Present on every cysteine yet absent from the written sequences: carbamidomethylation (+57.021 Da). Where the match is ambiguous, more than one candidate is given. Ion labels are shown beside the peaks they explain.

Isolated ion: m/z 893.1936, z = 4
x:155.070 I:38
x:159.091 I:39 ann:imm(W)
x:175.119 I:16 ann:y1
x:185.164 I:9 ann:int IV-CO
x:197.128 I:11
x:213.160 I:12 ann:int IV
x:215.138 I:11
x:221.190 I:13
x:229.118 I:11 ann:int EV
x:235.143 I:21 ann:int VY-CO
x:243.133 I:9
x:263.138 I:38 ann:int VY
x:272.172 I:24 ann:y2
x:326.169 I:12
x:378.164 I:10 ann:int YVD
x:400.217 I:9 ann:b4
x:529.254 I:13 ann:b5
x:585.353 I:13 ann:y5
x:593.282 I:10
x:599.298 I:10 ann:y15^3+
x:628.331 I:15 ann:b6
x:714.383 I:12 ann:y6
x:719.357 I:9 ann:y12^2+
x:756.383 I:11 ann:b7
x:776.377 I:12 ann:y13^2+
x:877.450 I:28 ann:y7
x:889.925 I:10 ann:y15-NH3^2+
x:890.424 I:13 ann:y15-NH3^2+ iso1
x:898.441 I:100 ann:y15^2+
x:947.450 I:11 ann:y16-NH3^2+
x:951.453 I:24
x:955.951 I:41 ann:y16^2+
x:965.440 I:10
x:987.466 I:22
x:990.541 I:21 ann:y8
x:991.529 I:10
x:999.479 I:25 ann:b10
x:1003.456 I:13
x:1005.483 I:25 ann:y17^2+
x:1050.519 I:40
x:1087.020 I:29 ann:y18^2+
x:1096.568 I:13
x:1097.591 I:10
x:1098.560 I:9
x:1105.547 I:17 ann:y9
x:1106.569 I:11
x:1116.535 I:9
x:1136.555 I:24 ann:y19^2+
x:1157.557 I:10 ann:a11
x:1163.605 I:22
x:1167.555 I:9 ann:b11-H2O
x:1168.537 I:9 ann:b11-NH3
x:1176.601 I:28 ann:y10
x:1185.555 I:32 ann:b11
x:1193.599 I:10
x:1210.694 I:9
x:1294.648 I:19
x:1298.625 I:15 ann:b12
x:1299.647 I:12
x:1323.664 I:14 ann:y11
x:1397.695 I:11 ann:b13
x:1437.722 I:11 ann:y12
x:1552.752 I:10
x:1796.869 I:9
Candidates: {"ASLQEVQGEGWIVYVDPFNNFADIYEANKPR": "90%"}
Elemental formula: C163H237N41O50
Theoretical neutral mass: 3568.7263 Da
Cleavages seen: 22 of 30
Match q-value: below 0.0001
Protein match: Uncharacterized protein aq_1163 (aq_1163, O67227)
Location: 56-86
Protein's organism: Aquifex aeolicus
Order not fixed by the main ion series: A1-Q4, G8-G10, P17-F18, A27-K29

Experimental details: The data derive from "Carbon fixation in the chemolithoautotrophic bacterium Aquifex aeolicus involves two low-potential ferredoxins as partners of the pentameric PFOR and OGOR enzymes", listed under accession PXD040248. The biological source of the sample is Aquifex aeolicus. Experimental condition: strain: VF5; material: cells; medium: SME mineral medium with thiosulfate under H2/CO2; time: late exponential phase; extract: total protein extract (5% SDS), S-Trap digestion. The peptides result from digestion with trypsin. Acquired on Q Exactive with HCD.